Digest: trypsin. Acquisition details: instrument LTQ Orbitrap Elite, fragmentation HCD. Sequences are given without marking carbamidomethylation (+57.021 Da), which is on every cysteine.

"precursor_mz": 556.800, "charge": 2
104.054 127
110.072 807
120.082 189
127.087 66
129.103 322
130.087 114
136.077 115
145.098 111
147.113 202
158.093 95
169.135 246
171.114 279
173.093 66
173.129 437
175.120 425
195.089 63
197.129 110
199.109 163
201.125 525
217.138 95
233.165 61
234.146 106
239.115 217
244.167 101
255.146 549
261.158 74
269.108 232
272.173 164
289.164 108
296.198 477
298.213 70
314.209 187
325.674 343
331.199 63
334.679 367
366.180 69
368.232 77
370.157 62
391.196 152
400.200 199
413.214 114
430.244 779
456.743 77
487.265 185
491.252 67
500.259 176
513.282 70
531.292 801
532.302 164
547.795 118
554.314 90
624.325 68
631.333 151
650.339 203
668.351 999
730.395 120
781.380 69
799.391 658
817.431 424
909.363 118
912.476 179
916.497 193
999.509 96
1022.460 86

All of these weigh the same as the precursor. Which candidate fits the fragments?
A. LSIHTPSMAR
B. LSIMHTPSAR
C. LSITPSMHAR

Which one? B, LSIMHTPSAR. Ion types: b and y; matched: 9 for A, 13 for B and 9 for C.

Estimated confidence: 0.99
Explained peaks:
668.351  y6
110.072  immonium H
531.292  y5
430.244  y4
799.391  y7
201.125  b2
296.198  b3-H2O
173.129  a2
175.120  y1
334.679  y6++
325.674  y6-H2O++
171.114  int TP-CO
269.108  int MH
239.115  int HT
650.339  y6-H2O
400.200  y7++
314.209  b3
912.476  y8
500.259  y9++
199.109  int TP
391.196  y7-H2O++
104.054  immonium M
547.795  precursor-H2O++
413.214  y4-NH3
999.509  y9
158.093  y1-NH3
456.743  y8++
513.282  y5-H2O
781.380  y7-H2O
491.252  y9-H2O++
370.157  int MHT